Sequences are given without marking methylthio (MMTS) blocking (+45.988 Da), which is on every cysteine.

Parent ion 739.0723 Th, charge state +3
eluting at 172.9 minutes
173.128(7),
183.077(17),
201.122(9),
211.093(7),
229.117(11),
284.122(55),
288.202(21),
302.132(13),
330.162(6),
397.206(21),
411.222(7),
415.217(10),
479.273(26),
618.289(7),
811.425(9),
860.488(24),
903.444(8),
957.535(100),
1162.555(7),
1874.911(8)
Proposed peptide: [+42.0106]-SATLFNNIELLPPDALFGIK
Certainty: fairly confident, 90%
Close rivals: none in contention
PTMs: acetylation on the N-terminus
Formula: C104H163N23O30
Precursor error: +0.7 ppm
Intensity explained: 73%
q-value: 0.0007
Observed mass: 2214.195 Da
Order taken from the database: S1-T3, F5-I8, E9-L11, P13-K20
Peak assignments:
173.128(7) <unassigned>,
183.077(17) <b2-18>,
201.122(9) <unassigned>,
211.093(7) <unassigned>,
229.117(11) <unassigned>,
284.122(55) <b3-18>,
288.202(21) <unassigned>,
302.132(13) <b3>,
330.162(6) <unassigned>,
397.206(21) <b4-18>,
411.222(7) <unassigned>,
415.217(10) <b4>,
479.273(26) <y9^2>,
618.289(7) <unassigned>,
811.425(9) <unassigned>,
860.488(24) <y8>,
903.444(8) <b8>,
957.535(100) <y9>,
1162.555(7) <unassigned>,
1874.911(8) <unassigned>

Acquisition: The analysed material came from Saccharomyces cerevisiae. The sample: material: whole cell lysate, affinity pulldown eluate; medium: YPD; time: mid-exponential phase. Digest: trypsin. Measurements were performed with Q Exactive as the instrument.